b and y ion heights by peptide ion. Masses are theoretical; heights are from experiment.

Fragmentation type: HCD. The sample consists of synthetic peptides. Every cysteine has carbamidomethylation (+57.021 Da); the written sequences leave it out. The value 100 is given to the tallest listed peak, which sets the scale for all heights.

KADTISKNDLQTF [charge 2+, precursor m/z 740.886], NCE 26
pk 166.0863 25 <y1+>
pk 200.1394 11 <b2+>
pk 267.1339 47 <y2+>
pk 315.1663 30 <b3+>
pk 395.1925 17 <y3+>
pk 416.2140 11 <b4+>
pk 487.2511 5 <b9++>
pk 508.2766 5 <y4+>
pk 529.2980 48 <b5+>
pk 543.7931 9 <b10++>
pk 607.8224 88 <b11++>
pk 616.3301 16 <b6+>
pk 641.3197 9 <y11++>
pk 658.3463 100 <b12++>
pk 858.4680 6 <b8+>
pk 865.4414 9 <y7+>
pk 952.4734 37 <y8+>
pk 973.4949 25 <b9+>
pk 1065.5575 9 <y9+>
pk 1086.5790 31 <b10+>
pk 1166.6052 10 <y10+>
pk 1214.6376 23 <b11+>
pk 1281.6321 11 <y11+>
pk 1352.6692 8 <y12+>

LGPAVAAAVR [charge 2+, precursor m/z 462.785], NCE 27
pk 171.1128 3 <b2+>
pk 175.1190 2 <y1+>
pk 268.1656 9 <b3+>
pk 274.1874 1 <y2+>
pk 293.6872 1 <y6++>
pk 329.2057 1 <y7++>
pk 339.2027 7 <b4+>
pk 345.2245 4 <y3+>
pk 377.7321 100 <y8++>
pk 406.2429 11 <y9++>
pk 416.2616 12 <y4+>
pk 438.2711 5 <b5+>
pk 487.2987 45 <y5+>
pk 509.3082 1 <b6+>
pk 580.3453 1 <b7+>
pk 586.3671 30 <y6+>
pk 651.3824 1 <b8+>
pk 657.4042 15 <y7+>
pk 754.4570 8 <y8+>
pk 811.4785 11 <y9+>

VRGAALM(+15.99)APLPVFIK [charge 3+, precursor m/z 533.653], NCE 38
pk 147.1128 12 <y1+>
pk 204.1363 2 <y3++>
pk 228.1399 2 <b5++>
pk 256.1768 2 <b2+>
pk 260.1969 7 <y2+>
pk 284.6819 6 <b6++>
pk 302.1969 3 <y5++>
pk 358.1996 10 <b7++>
pk 384.2354 2 <b4+>
pk 393.7182 1 <b8++>
pk 407.2653 23 <y3+>
pk 442.2446 1 <b9++>
pk 455.2725 28 <b5+>
pk 506.3337 3 <y4+>
pk 568.3566 100 <b6+>
pk 603.3865 56 <y5+>
pk 715.3920 17 <b7+>
pk 716.4705 5 <y6+>
pk 786.4291 12 <b8+>
pk 813.5233 25 <y7+>
pk 884.5604 8 <y8+>

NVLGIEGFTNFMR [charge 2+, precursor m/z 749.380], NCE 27
pk 175.1190 5 <y1+>
pk 214.1186 61 <b2+>
pk 306.1594 5 <y2+>
pk 327.2027 26 <b3+>
pk 384.2242 23 <b4+>
pk 453.2278 6 <y3+>
pk 497.3082 6 <b5+>
pk 567.2708 6 <y4+>
pk 626.3508 4 <b6+>
pk 642.8239 20 <y11++>
pk 668.3185 15 <y5+>
pk 815.3868 10 <y6+>
pk 872.4083 62 <y7+>
pk 1001.4509 75 <y8+>
pk 1114.5350 21 <y9+>
pk 1171.5564 100 <y10+>
pk 1284.6405 45 <y11+>

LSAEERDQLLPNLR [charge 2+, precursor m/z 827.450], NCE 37
pk 175.1190 81 <y1+>
pk 201.1234 10 <b2+>
pk 288.2030 9 <y2+>
pk 402.2459 9 <y3+>
pk 499.2987 100 <y4+>
pk 562.8304 37 <y9++>
pk 612.3828 36 <y5+>
pk 627.3517 56 <y10++>
pk 686.3468 11 <b6+>
pk 725.4669 24 <y6+>
pk 727.3915 13 <y12++>
pk 801.3737 41 <b7+>
pk 853.5254 59 <y7+>
pk 929.4323 22 <b8+>
pk 968.5524 32 <y8+>
pk 1042.5164 36 <b9+>
pk 1155.6005 73 <b10+>
pk 1366.6962 19 <b12+>
pk 1479.7802 9 <b13+>

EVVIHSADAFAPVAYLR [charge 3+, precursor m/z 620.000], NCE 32
pk 175.1190 29 <y1+>
pk 229.1183 13 <b2+>
pk 288.2030 8 <y2+>
pk 328.1867 3 <b3+>
pk 359.7159 46 <y6++>
pk 395.2345 5 <y7++>
pk 451.2664 9 <y3+>
pk 461.7351 7 <b9++>
pk 522.3035 43 <y4+>
pk 621.3719 21 <y5+>
pk 665.3617 5 <b6+>
pk 709.3647 5 <y13++>
pk 718.4246 100 <y6+>
pk 736.3988 3 <b7+>
pk 789.4617 18 <y7+>
pk 815.4410 19 <y15++>
pk 851.4258 10 <b8+>
pk 922.4629 53 <b9+>
pk 1069.5312 29 <b10+>

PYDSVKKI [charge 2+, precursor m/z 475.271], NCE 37
pk 132.1019 18 <y1+>
pk 260.1969 100 <y2+>
pk 261.1234 44 <b2+>
pk 376.1503 78 <b3+>
pk 388.2918 57 <y3+>
pk 463.1823 58 <b4+>
pk 487.3603 12 <y4+>
pk 574.3923 24 <y5+>
pk 689.4192 46 <y6+>
pk 852.4825 45 <y7+>

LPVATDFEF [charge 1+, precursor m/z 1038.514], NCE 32
pk 166.0863 3 <y1+>
pk 211.1441 100 <b2+>
pk 295.1288 8 <y2+>
pk 310.2125 69 <b3+>
pk 381.2496 79 <b4+>
pk 442.1973 6 <y3+>
pk 482.2973 18 <b5+>
pk 557.2242 1 <y4+>
pk 597.3243 76 <b6+>
pk 658.2719 2 <y5+>
pk 729.3090 4 <y6+>
pk 744.3926 15 <b7+>
pk 873.4352 13 <b8+>
pk 925.4302 13 <y8+>

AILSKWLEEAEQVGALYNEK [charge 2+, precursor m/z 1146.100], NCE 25
pk 185.1284 8 <b2+>
pk 276.1554 9 <y2+>
pk 298.2125 13 <b3+>
pk 385.2445 24 <b4+>
pk 390.1983 44 <y3+>
pk 513.3395 21 <b5+>
pk 553.2617 55 <y4+>
pk 666.3457 33 <y5+>
pk 699.4188 41 <b6+>
pk 737.3828 17 <y6+>
pk 794.4043 100 <y7+>
pk 812.5029 52 <b7+>
pk 813.4303 5 <b15++>
pk 893.4727 40 <y8+>
pk 941.5455 44 <b8+>
pk 953.9809 13 <y16++>
pk 997.4969 29 <y17++>
pk 1021.5313 31 <y9+>
pk 1054.0389 34 <y18++>
pk 1070.5880 22 <b9+>
pk 1073.0468 10 <b19++>
pk 1141.6252 28 <b10+>
pk 1150.5739 36 <y10+>
pk 1221.6110 41 <y11+>
pk 1270.6677 22 <b11+>
pk 1350.6536 49 <y12+>
pk 1398.7263 18 <b12+>
pk 1479.6962 51 <y13+>
pk 1497.7948 53 <b13+>
pk 1554.8163 8 <b14+>
pk 1592.7803 34 <y14+>
pk 1625.8534 11 <b15+>
pk 1738.9374 12 <b16+>
pk 1778.8595 42 <y15+>
pk 1902.0007 7 <b17+>